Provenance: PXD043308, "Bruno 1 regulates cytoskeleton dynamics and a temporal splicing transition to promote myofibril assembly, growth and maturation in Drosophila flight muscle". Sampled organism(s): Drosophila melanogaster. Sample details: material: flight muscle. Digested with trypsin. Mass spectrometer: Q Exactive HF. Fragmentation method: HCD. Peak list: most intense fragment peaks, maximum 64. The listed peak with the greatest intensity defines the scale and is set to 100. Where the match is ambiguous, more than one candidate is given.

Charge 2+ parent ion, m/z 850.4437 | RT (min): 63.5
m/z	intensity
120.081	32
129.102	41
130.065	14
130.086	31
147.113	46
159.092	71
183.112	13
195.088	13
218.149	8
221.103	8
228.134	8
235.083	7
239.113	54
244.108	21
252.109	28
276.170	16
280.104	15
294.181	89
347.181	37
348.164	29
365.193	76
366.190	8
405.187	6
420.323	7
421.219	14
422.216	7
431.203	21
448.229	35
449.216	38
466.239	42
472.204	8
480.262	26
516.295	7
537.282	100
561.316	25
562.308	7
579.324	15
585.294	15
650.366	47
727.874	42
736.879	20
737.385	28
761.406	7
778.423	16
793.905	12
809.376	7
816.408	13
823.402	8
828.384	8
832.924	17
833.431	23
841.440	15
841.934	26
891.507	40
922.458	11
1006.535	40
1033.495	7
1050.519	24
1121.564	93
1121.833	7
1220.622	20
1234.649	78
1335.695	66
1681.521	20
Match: LNHTLN[Deamidated]DLQIGWFK (0.99)
Elemental formula: C79H118N20O22
Precursor mass error: -0.1 ppm
Cleavages seen: 13 of 13
Protein's organism: Drosophila melanogaster
Measured neutral mass: 1698.873 Da
Order not shown by the fragments: none
Interpreted peaks: 147.113 y(1), 294.181 y(2), 480.262 y(3), 537.282 y(4), 650.366 y(5), 778.423 y(6), 891.507 y(7), 1006.535 y(8), 1121.564 y(9), 1234.649 y(10), 1335.695 y(11), 736.879 y(12)(2+), 793.905 y(13)(2+), 228.134 b(2), 365.193 b(3), 466.239 b(4), 579.324 b(5), 809.376 b(7), 922.458 b(8), 1050.519 b(9), 1220.622 b(11), 129.102 y(1)-H2O, 130.086 y(1)-NH3, 276.170 y(2)-H2O, 727.874 y(12)-H2O(2+), 347.181 b(3)-H2O, 348.164 b(3)-NH3, 448.229 b(4)-H2O, 449.216 b(4)-NH3, 561.316 b(5)-H2O, 1033.495 b(9)-NH3, 841.440 prec-H2O(2+), 841.934 prec-NH3(2+), 221.103 internal HT-H2O, 239.113 internal HT, 244.108 internal GW, 252.109 internal NH, 472.204 internal N[Deamidated]DLQ, 120.081 immonium F, 159.092 immonium W, 737.385 y(12)(2+) M+1